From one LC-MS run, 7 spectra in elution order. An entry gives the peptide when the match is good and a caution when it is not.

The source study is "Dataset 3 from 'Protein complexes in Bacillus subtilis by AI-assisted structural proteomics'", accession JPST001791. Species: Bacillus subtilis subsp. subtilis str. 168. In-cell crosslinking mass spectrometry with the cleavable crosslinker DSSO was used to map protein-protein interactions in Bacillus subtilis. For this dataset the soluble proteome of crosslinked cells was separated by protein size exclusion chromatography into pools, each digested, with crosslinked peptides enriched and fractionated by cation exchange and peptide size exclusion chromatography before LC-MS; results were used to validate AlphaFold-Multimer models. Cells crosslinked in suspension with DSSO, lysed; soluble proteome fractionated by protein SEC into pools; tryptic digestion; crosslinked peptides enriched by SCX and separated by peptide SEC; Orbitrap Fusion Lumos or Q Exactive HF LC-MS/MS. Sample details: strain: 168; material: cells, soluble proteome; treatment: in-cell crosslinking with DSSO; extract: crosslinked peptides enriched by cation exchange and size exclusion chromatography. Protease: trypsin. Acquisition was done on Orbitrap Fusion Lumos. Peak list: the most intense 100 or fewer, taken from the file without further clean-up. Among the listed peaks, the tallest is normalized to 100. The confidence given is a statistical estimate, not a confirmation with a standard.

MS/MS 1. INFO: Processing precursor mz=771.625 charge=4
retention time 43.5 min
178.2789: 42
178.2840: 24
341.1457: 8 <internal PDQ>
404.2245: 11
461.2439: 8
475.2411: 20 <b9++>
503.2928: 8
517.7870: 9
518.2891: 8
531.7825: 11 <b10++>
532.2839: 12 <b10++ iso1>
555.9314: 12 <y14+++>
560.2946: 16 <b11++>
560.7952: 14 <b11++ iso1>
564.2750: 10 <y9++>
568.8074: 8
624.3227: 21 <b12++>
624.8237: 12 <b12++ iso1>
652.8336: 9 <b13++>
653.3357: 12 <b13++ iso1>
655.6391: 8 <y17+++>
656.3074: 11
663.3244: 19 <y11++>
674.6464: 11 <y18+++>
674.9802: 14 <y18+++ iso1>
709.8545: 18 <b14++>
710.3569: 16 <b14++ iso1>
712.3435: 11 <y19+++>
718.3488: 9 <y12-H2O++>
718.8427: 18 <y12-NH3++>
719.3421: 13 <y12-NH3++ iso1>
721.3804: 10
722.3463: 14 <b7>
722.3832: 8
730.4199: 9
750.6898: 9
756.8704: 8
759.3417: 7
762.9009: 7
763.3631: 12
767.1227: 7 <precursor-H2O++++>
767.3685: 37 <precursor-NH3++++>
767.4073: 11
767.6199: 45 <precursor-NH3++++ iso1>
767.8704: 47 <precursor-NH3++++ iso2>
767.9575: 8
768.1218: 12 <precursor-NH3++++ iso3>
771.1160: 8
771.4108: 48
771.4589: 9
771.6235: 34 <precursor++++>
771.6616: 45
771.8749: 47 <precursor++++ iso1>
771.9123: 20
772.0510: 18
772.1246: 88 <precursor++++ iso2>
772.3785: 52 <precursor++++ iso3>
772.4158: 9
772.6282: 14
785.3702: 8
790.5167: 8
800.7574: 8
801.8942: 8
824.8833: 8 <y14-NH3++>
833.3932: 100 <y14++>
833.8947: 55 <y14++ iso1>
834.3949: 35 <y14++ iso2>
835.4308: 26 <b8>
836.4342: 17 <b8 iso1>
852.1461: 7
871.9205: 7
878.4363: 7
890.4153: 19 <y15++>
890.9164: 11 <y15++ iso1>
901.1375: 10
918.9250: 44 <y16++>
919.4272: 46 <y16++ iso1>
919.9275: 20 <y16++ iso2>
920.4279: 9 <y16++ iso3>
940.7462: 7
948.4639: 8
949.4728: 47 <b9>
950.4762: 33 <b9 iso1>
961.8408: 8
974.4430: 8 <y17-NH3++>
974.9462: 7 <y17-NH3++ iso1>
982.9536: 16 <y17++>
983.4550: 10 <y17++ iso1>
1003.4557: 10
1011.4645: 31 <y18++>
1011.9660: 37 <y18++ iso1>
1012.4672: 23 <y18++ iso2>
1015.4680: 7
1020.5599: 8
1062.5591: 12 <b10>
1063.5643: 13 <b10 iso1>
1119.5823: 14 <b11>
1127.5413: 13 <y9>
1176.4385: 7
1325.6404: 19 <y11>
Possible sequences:
- LAEGHDVINLGQGNPDQPTPEHIVEEM(ox)K 0.90
Bond coverage: 10 of 27 | Taxon: Bacillus subtilis

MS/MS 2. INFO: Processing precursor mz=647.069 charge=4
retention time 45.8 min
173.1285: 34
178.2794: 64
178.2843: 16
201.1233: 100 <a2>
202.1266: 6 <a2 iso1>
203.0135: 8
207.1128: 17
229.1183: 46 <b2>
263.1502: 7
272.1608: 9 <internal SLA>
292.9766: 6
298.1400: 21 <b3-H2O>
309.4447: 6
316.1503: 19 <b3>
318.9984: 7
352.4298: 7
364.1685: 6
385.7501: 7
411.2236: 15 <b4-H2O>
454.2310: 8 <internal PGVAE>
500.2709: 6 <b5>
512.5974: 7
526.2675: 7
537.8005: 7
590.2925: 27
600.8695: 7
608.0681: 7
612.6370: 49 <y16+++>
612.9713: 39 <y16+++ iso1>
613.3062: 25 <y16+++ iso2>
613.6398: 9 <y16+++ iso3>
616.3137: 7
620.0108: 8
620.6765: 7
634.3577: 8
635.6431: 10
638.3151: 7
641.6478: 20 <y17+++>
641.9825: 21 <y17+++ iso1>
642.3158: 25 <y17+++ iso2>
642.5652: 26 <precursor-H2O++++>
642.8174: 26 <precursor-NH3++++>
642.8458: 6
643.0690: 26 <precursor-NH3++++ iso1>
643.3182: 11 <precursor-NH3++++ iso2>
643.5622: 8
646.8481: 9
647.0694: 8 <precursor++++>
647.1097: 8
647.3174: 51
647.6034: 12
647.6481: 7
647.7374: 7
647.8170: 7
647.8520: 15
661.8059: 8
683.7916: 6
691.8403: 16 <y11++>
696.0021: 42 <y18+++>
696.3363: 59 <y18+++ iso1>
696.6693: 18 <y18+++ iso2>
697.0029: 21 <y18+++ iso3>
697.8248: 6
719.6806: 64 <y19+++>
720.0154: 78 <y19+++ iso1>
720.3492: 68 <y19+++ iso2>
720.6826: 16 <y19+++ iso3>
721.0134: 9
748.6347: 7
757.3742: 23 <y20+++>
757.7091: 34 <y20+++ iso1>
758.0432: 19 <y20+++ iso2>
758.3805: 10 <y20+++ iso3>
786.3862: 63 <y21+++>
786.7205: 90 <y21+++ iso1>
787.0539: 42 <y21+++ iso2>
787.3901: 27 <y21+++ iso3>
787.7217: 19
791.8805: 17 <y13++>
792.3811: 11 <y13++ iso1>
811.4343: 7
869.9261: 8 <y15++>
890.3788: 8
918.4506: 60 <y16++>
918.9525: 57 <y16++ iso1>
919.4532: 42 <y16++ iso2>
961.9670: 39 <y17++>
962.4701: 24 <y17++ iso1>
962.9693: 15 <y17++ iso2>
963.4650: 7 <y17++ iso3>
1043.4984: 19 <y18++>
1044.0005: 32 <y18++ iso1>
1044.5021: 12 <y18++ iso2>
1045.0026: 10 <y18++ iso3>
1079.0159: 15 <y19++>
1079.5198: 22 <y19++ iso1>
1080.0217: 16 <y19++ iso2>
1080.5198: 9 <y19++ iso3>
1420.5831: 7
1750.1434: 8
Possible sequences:
- DLSLAYSPGVAEPC[+71.0371]KDIHEDINK 0.90
Taxon: Bacillus subtilis

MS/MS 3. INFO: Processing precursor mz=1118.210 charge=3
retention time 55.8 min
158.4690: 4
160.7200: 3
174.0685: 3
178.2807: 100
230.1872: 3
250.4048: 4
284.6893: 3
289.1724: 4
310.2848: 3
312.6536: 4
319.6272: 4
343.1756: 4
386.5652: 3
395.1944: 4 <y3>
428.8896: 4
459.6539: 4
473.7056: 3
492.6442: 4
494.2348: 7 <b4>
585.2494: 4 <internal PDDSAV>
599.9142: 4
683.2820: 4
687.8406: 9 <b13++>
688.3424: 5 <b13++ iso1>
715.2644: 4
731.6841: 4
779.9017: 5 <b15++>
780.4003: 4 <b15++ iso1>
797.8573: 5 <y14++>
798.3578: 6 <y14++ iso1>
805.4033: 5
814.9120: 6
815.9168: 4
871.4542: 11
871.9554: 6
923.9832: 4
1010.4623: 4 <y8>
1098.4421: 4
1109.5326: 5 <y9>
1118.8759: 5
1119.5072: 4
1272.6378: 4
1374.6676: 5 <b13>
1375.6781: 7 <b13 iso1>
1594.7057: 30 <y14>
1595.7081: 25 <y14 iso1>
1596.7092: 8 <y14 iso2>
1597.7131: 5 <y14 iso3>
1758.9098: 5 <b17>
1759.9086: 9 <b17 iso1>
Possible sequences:
- HDIQPVNTINNGAIASIPDDSAVEVNC[+71.0371]VM[+15.9949]TK 0.60

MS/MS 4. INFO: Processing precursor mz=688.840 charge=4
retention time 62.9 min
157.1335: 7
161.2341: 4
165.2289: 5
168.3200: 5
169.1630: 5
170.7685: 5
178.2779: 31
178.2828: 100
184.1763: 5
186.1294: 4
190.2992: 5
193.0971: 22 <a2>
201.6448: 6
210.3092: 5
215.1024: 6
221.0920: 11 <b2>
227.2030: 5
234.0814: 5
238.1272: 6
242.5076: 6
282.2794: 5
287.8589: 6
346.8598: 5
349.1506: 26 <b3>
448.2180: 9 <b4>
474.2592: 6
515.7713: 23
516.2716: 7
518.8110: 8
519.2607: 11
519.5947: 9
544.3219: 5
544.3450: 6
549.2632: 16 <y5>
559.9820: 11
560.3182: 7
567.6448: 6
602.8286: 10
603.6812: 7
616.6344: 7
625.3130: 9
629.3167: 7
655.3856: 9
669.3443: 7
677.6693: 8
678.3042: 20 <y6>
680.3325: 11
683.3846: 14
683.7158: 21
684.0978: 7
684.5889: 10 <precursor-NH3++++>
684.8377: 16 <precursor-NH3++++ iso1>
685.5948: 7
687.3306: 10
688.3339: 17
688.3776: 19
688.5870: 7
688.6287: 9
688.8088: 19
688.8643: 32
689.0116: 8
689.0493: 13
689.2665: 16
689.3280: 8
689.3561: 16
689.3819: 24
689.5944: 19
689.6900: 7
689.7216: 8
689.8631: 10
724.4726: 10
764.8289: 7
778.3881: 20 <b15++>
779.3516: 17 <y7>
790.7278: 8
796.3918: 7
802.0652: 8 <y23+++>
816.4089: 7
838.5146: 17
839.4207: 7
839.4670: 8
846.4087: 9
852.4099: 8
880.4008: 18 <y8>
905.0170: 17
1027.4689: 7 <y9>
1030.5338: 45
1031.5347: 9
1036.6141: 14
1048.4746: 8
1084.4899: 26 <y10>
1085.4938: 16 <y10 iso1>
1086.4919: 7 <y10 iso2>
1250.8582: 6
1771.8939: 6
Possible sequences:
- GYQVGGAIHIIANNM(ox)IGFTTESAESR 0.90
Bond coverage: 10 of 25 | Taxon: Bacillus subtilis

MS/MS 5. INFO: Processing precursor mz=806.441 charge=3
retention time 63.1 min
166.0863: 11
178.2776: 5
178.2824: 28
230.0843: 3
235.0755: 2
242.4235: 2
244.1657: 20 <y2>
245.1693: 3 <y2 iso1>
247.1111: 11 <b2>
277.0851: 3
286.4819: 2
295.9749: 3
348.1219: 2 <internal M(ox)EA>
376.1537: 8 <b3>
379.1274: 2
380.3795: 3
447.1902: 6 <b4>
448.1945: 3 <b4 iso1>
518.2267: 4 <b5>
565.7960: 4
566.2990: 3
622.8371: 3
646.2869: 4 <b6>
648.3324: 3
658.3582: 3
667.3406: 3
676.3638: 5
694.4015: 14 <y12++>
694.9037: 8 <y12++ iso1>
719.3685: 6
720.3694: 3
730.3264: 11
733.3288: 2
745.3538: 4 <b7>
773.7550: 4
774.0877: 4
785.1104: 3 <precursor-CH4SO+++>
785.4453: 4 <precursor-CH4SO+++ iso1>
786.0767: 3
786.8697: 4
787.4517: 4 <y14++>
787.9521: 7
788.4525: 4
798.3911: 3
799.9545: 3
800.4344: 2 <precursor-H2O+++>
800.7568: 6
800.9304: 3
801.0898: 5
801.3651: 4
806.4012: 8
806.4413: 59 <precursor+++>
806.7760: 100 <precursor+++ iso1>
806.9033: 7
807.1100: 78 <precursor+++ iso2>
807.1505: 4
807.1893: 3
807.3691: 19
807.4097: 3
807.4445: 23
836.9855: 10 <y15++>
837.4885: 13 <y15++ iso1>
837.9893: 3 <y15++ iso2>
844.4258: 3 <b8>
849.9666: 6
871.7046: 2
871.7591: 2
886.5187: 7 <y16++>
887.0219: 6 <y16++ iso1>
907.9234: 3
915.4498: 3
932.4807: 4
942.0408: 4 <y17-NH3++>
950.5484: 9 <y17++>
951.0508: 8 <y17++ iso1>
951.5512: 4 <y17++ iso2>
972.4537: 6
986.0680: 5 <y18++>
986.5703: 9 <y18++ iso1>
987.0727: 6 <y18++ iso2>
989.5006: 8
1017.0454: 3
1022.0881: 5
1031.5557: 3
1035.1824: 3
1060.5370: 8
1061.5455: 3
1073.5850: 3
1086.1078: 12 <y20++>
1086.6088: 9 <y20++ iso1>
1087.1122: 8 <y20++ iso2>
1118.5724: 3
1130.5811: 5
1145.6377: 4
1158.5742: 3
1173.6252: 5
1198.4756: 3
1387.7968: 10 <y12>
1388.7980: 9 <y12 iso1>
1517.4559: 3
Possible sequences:
- VM(ox)EAAQVVSVPHEQLIVDVIPK 0.90
Bond coverage: 9 of 21 | Taxon: Bacillus subtilis

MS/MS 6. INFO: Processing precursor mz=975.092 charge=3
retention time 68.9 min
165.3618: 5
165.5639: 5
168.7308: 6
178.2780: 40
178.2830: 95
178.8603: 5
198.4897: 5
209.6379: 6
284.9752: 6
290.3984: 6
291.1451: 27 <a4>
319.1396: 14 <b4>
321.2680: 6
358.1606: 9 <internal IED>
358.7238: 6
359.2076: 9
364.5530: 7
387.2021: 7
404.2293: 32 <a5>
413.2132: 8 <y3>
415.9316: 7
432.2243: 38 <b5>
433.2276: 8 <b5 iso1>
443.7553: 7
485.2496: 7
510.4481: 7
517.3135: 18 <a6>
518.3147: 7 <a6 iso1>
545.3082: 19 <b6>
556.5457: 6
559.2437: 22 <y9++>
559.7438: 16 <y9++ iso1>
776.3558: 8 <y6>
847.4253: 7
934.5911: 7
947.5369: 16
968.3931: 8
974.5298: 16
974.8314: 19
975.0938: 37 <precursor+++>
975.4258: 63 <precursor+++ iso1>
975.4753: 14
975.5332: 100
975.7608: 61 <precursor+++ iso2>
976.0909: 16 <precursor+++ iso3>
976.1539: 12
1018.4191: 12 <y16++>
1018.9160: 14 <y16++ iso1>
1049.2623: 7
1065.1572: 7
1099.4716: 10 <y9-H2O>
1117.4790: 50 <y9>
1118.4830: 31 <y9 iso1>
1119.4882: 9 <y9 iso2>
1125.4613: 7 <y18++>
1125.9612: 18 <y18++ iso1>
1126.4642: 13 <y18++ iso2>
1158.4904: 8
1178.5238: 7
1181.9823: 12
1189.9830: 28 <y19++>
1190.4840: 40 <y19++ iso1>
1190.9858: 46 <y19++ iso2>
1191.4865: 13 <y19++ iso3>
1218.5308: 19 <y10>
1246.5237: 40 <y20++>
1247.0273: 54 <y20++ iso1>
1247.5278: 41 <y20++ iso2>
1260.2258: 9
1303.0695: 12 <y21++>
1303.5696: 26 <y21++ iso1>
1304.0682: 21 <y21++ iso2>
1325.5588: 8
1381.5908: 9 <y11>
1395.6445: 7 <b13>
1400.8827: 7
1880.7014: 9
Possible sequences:
- GGGFLIEDVTYDQM(ox)YTPEDFTDEHK 0.90
Bond coverage: 11 of 24 | Taxon: Bacillus subtilis

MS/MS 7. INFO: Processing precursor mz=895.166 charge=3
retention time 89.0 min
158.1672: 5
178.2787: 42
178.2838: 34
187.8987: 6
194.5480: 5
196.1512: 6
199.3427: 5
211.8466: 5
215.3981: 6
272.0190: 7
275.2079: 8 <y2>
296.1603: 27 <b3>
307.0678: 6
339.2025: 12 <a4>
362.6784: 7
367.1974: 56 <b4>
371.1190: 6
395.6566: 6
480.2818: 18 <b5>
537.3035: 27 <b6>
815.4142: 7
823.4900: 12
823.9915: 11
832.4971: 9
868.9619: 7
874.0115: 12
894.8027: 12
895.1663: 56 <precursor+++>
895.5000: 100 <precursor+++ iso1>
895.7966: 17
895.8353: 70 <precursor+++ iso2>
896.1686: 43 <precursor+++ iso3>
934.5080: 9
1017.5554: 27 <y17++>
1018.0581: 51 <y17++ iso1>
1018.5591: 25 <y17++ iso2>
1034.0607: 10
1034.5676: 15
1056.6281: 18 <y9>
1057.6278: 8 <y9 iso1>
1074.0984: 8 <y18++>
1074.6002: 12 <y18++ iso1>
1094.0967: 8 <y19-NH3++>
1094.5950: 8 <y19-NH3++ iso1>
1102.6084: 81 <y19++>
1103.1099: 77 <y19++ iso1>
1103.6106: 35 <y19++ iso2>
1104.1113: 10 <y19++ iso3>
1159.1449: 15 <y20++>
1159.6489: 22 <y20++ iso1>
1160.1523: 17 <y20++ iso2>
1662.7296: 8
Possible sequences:
- [-17.0265]-QIAALGINC[+71.0371]TPLQHIPSLIEELKK 0.90
Taxon: Bacillus subtilis